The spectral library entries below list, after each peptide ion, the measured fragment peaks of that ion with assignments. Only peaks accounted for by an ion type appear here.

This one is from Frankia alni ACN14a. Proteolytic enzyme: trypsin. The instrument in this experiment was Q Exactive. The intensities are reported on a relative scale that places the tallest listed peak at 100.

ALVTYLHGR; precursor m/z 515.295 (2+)
mz = 86.0971; ab = 100; ion = immonium L/I
mz = 185.1286; ab = 75; ion = b2
mz = 157.1337; ab = 71; ion = a2
mz = 746.3946; ab = 59; ion = y6
mz = 72.0815; ab = 48; ion = immonium V
mz = 175.1193; ab = 37; ion = y1
mz = 845.4638; ab = 30; ion = y7
mz = 645.3467; ab = 30; ion = y5
mz = 110.0717; ab = 23; ion = immonium H
mz = 482.2846; ab = 22; ion = y4
mz = 369.1994; ab = 20; ion = y3
mz = 201.1231; ab = 15; ion = internal VT
mz = 373.7006; ab = 15; ion = y6^2+
mz = 173.1287; ab = 15; ion = internal VT-CO
mz = 232.1407; ab = 13; ion = y2
mz = 74.0608; ab = 10; ion = immonium T
mz = 136.0758; ab = 10; ion = immonium Y
mz = 423.2356; ab = 9; ion = y7^2+
mz = 284.1969; ab = 8; ion = b3
mz = 323.1763; ab = 8; ion = y5^2+
mz = 112.0871; ab = 6; ion = immonium R-NH3
How sure: 99%

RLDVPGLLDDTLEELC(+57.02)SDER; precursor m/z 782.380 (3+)
mz = 1037.4227; ab = 100; ion = y8
mz = 751.4479; ab = 82; ion = b7
mz = 666.2518; ab = 78; ion = y5
mz = 304.1620; ab = 69; ion = y2
mz = 484.2886; ab = 65; ion = b4
mz = 908.3784; ab = 65; ion = y7
mz = 779.3349; ab = 57; ion = y6
mz = 385.2192; ab = 41; ion = b3
mz = 864.5358; ab = 41; ion = b8
mz = 175.1193; ab = 39; ion = y1
mz = 638.3630; ab = 38; ion = b6
mz = 506.2210; ab = 34; ion = y4
mz = 1094.5874; ab = 33; ion = b10
mz = 1177.6259; ab = 33; ion = b11-H2O
mz = 1195.6342; ab = 30; ion = b11
mz = 1150.5029; ab = 26; ion = y9
mz = 979.5609; ab = 26; ion = b9
mz = 598.3184; ab = 23; ion = b11^2+
mz = 1019.4062; ab = 16; ion = y8-H2O
mz = 589.3195; ab = 15; ion = b11-H2O^2+
mz = 314.0973; ab = 14; ion = internal DDT-H2O
mz = 1308.7192; ab = 14; ion = b12
mz = 611.3005; ab = 11; ion = internal PGLLDD
mz = 243.1338; ab = 11; ion = internal LE
mz = 215.1393; ab = 11; ion = internal TL
mz = 496.2775; ab = 11; ion = internal PGLLD
mz = 332.1081; ab = 10; ion = internal DDT
mz = 1251.5626; ab = 10; ion = y10
mz = 1481.6102; ab = 10; ion = y12
mz = 229.1184; ab = 9; ion = internal LD
mz = 344.1447; ab = 9; ion = internal LDD
mz = 419.1909; ab = 9; ion = y3
mz = 259.0929; ab = 8; ion = internal EE
mz = 268.1675; ab = 7; ion = internal PGL
mz = 217.0811; ab = 7; ion = internal DT
mz = 1366.5894; ab = 7; ion = y11
How sure: 99%